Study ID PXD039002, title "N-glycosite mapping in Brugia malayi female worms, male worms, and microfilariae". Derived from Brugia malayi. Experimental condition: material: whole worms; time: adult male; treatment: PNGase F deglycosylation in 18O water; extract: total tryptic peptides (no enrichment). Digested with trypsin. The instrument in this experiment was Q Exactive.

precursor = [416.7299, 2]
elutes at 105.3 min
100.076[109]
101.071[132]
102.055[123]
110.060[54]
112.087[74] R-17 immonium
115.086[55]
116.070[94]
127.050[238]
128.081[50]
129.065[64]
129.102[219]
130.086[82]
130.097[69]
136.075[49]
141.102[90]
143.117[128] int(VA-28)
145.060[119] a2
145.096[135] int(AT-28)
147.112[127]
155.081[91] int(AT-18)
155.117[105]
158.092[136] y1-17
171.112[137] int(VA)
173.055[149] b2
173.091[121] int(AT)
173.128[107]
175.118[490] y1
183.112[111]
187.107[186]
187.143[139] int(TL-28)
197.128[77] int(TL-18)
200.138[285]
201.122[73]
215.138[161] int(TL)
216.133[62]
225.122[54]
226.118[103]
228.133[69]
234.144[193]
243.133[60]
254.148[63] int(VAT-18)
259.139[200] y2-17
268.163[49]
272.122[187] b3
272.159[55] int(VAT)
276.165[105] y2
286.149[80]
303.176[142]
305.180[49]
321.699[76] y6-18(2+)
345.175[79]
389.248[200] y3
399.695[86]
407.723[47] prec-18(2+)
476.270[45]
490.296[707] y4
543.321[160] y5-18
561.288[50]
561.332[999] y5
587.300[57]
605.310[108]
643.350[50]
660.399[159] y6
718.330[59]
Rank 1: GDVATLTR
Probability correct: 99%
Modified residues: none
Molecular formula: C34H61N11O13
Monoisotopic mass: 831.4450 Da
Mass error: +0.3 ppm
Matched intensity: 56%
Bonds covered: 6 of 7
Neutral mass: 831.445 Da
Residues the ladder does not order: G1-D2